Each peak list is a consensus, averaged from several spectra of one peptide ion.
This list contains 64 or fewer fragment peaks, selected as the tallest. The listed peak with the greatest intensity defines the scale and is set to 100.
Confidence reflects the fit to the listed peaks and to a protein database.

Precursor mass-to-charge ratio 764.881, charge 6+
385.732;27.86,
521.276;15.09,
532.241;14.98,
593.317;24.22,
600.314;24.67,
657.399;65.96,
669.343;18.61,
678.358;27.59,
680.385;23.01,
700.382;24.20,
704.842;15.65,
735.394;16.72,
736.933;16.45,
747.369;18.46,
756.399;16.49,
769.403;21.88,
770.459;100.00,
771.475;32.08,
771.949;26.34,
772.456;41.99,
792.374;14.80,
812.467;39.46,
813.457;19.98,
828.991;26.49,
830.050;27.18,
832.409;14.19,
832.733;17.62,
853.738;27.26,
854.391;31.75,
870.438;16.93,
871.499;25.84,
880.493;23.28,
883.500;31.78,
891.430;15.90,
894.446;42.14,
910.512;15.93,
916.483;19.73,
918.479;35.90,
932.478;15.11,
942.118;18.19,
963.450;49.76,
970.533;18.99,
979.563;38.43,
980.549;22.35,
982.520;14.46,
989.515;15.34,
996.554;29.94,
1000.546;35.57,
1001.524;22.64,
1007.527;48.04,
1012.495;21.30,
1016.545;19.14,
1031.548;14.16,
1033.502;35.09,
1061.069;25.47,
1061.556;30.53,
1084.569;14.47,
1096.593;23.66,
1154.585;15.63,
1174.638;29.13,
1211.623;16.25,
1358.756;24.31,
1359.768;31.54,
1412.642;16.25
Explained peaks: 769.403 -> y6, 916.483 -> y7 +F, 830.050 -> y20^3, 853.738 -> y21^3 +A, 891.430 -> y22^3 +L, 963.450 -> y24^3 +SE, 1033.502 -> y26^3 +PI, 600.314 -> b5, 812.467 -> b7 +VL, 883.500 -> b8 +A, 970.533 -> b9 +S, 1084.569 -> b10 +N, 593.317 -> b11^2 +T, 1007.527 -> b28^3, 678.358 -> b13-H2O^2, 735.394 -> b14-NH3^2, 813.457 -> b7 isotope
Candidate: VRQDTVLASNTSTIPISELANALERPENFC(cam)GM(ox)HFFNPVHR (prob. 90%)
PTMs: carbamidomethylation on C30 and oxidation on M32
Monoisotopic mass: 4583.2438 Da
Explained intensity: 28%
Species: Escherichia coli

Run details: Biological source: Escherichia coli. Which fragmentation method? HCD.